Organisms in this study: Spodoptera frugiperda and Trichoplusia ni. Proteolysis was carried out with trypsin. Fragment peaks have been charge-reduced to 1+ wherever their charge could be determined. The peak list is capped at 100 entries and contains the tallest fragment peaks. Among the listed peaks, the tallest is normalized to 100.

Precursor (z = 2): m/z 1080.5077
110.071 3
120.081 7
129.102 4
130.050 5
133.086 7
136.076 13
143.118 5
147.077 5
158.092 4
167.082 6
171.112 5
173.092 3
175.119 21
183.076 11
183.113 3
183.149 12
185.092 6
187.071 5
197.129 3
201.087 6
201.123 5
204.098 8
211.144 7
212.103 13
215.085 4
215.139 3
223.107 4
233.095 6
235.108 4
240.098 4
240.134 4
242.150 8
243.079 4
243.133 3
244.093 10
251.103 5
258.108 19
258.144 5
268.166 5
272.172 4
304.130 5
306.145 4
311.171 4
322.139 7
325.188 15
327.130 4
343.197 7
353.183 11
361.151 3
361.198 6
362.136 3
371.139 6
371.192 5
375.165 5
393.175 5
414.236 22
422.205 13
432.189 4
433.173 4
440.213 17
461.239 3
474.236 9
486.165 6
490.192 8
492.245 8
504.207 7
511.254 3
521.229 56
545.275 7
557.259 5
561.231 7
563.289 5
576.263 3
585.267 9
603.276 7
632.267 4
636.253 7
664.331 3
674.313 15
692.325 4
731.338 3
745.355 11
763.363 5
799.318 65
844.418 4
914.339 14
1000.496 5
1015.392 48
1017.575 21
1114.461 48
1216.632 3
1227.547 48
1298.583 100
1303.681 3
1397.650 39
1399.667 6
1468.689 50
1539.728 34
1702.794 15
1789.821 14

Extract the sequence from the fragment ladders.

Precursor neutral mass is 2159.001 Da (m/z 1080.5077, charge state 2+).

y series | from C-terminus | start H2O + H+ (19.018):
y1 175.119: +156.101 = R
y2 361.198: +186.079 = W
y3 521.229: +160.031 = C(+57.02)
y4 636.253: +115.024 = D
y5 799.318: +163.065 = Y
y6 914.339: +115.021 = D
y7 1015.392: +101.053 = T
y8 1114.461: +99.069 = V
y9 1227.547: +113.086 = L/I
y10 1298.583: +71.036 = A
y11 1397.650: +99.067 = V
y12 1468.689: +71.039 = A
y13 1539.728: +71.039 = A
y14 1702.794: +163.066 = Y
y15 1789.821: +87.027 = S
Delta (MH+ - last y): 370.19 = an open gap

b fragments, read from the N-terminus, starting with one proton (1.007):
b2 201.087: +200.080 = a mass that would fit A + E
b3 258.108: +57.021 = G
b4 371.192: +113.084 = L/I
b? 692.325: +321.133 = an open gap
b? 763.363: +71.038 = A

Result: [200.080 Da]GLSYAAVALVTDYDC[+57.0215]WR, incomplete where a mass is shown. L = Leu or Ile.

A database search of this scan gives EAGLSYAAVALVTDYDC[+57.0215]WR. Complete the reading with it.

EA accounts for the 200.080 gap (calc. 200.080).
Peptide mass: 2158.999 Da (calculated).

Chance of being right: 99%
Fragment matches:
* 136.08 = immonium Y
* 143.12 = internal-GL-28
* 158.09 = y1-17
* 171.11 = internal-GL
* 173.09 = a2
* 175.12 = y1
* 183.08 = b2-18
* 183.11 = internal-LS-18
* 201.09 = b2
* 201.12 = internal-LS
* 223.11 = internal-SY-28
* 235.11 = internal-YA
* 240.10 = b3-18
* 240.13 = internal-GLS-18
* 242.15 = internal-AGL
* 251.10 = internal-SY
* 258.11 = b3
* 258.14 = internal-GLS
* 304.13 = internal-SYA-18
* 306.15 = internal-YAA
* 322.14 = internal-SYA
* 343.20 = a4
* 353.18 = b4-18
* 361.20 = y2
* 371.19 = b4
* 393.18 = internal-SYAA
* 440.21 = b5-18
* 504.21 = y3-17
* 521.23 = y3
* 603.28 = b6-18
* 636.25 = y4
* 664.33 = a7
* 674.31 = b7-18
* 692.33 = b7
* 745.36 = b8-18
* 763.36 = b8
* 799.32 = y5
* 844.42 = b9-18
* 914.34 = y6
* 1015.39 = y7
* 1114.46 = y8
* 1227.55 = y9
* 1298.58 = y10
* 1397.65 = y11
* 1468.69 = y12
* 1539.73 = y13
* 1702.79 = y14
* 1789.82 = y15